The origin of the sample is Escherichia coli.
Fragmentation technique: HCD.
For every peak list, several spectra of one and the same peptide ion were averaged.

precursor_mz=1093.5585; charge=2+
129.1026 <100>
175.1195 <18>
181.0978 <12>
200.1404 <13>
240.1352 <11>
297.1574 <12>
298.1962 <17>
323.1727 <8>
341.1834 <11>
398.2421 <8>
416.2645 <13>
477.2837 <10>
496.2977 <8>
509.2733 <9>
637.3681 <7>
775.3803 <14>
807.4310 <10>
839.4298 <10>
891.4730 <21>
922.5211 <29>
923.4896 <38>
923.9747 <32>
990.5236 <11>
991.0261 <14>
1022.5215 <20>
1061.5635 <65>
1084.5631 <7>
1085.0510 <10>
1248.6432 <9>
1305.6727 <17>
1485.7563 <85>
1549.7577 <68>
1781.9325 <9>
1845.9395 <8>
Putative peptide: AAPTPAKPM[Oxidation]GPNDYMVIGLAR, probability 0.99
Mods: oxidation on M9
Elemental formula: C96H156N26O28S2
Monoisotopic mass: 2185.1024 Da
Share of listed intensity explained: 66%
Bonds covered: 10 of 20
Source protein: PTS system mannose-specific EIIAB component (manX, P69797)
Location: 148-168
Organism: Escherichia coli
Residues whose order the peaks leave open: P5-A6, P8-M9, P11-D13, Y14-I17, G18-A20
Marked peaks:
129.1026 <100> <unassigned>
175.1195 <18> <y1>
181.0978 <12> <unassigned>
200.1404 <13> <int(AK)>
240.1352 <11> <b3>
297.1574 <12> <unassigned>
298.1962 <17> <unassigned>
323.1727 <8> <b4-H2O>
341.1834 <11> <b4>
398.2421 <8> <int(TPAK)>
416.2645 <13> <y4>
477.2837 <10> <unassigned>
496.2977 <8> <unassigned>
509.2733 <9> <b6>
637.3681 <7> <b7>
775.3803 <14> <y14^2>
807.4310 <10> <y15-CH4SO^2>
839.4298 <10> <y15^2>
891.4730 <21> <unassigned>
922.5211 <29> <y8>
923.4896 <38> <unassigned>
923.9747 <32> <unassigned>
990.5236 <11> <y19-CH4SO^2>
991.0261 <14> <y19-CH4SO^2 13C>
1022.5215 <20> <y19^2>
1061.5635 <65> <precursor-CH4SO^2>
1084.5631 <7> <precursor-H2O^2>
1085.0510 <10> <precursor-NH3^2>
1248.6432 <9> <y11>
1305.6727 <17> <y12>
1485.7563 <85> <y14-CH4SO>
1549.7577 <68> <y14>
1781.9325 <9> <y17-CH4SO>
1845.9395 <8> <y17>